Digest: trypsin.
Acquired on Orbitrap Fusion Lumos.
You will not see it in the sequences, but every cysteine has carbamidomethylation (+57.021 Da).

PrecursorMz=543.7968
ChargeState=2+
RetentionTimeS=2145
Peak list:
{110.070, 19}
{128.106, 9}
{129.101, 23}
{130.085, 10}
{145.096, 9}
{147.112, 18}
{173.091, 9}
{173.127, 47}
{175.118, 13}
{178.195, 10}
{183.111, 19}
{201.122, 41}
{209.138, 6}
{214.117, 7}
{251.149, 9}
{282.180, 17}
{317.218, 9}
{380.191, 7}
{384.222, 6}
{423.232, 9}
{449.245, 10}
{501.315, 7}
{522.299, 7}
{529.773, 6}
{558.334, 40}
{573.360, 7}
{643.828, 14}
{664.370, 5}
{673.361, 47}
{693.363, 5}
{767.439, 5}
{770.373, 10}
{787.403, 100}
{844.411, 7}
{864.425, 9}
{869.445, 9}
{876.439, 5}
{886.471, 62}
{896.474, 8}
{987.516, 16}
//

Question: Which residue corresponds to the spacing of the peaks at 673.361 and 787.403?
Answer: The residue matching the gap of 114.042 is asparagine (N), residue mass 114.043.

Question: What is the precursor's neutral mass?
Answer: It comes to 1085.579 Da, via (m/z − 1.00728) × 2.

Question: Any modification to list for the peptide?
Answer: No, none.

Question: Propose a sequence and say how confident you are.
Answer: VTVNDGGGVLR
Certainty: secure

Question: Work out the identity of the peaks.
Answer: 173.127 a2, 175.118 y1, 183.111 b2-18, 201.122 b2, 214.117 internal VN, 282.180 b3-18, 501.315 y5, 558.334 y6, 673.361 y7, 770.373 y8-17, 787.403 y8, 869.445 y9-17, 886.471 y9, 987.516 y10

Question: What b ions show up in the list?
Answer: b2.

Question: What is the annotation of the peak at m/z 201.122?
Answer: The ion observed at m/z 201.122 is b2. It represents the first 2 residues (VT), charge 1+.

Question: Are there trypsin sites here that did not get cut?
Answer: There are none.